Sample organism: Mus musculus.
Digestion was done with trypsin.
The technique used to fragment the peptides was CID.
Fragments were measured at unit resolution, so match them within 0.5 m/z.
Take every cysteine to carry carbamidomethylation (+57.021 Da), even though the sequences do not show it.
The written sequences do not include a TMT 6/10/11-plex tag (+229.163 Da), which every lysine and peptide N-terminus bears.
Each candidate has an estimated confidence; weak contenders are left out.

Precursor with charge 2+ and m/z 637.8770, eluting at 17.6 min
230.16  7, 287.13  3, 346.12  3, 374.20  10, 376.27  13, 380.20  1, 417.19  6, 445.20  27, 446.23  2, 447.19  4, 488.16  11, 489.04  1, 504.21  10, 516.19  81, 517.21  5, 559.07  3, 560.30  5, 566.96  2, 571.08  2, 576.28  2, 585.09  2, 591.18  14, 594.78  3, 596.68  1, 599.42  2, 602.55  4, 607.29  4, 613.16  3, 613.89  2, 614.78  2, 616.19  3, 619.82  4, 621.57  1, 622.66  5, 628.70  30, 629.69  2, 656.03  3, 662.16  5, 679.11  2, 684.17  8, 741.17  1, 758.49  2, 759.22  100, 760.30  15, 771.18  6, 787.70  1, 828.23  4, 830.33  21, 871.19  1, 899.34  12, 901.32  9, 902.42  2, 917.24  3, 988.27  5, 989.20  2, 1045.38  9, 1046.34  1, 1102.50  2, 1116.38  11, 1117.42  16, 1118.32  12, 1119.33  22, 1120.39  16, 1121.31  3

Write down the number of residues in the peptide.
It contains 10 residues.

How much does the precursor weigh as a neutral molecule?
1273.739 Da, i.e. (m/z − 1.00728) × 2.

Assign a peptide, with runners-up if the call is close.
GSAAPASGAK (99%)

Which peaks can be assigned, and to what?
y1 (376.27), y2 (447.19), y3 (504.21), y4 (591.18), y5 (662.16), y6 (759.22), y7 (830.33), y8 (901.32), y9 (988.27), b1 (287.13), b2 (374.20), b3 (445.20), b4 (516.19), b5 (613.16), b6 (684.17), b7 (771.18), b8 (828.23), b9 (899.34), a2 (346.12), a3 (417.19), a4 (488.16), precursor-H2O^2 (628.70), b3 iso1 (446.23), b4 iso1 (517.21), y6 iso1 (760.30), y8 iso1 (902.42), y9 iso1 (989.20)

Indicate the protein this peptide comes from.
Xyloside xylosyltransferase 1 (Xxylt1, Q3U4G3), residues 75 to 84.

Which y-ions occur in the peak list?
y1, y2, y3, y4, y5, y6, y7, y8 and y9.

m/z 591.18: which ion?
The ion observed at m/z 591.18 is y4. It represents the last 4 residues (SGAK), charge 1+.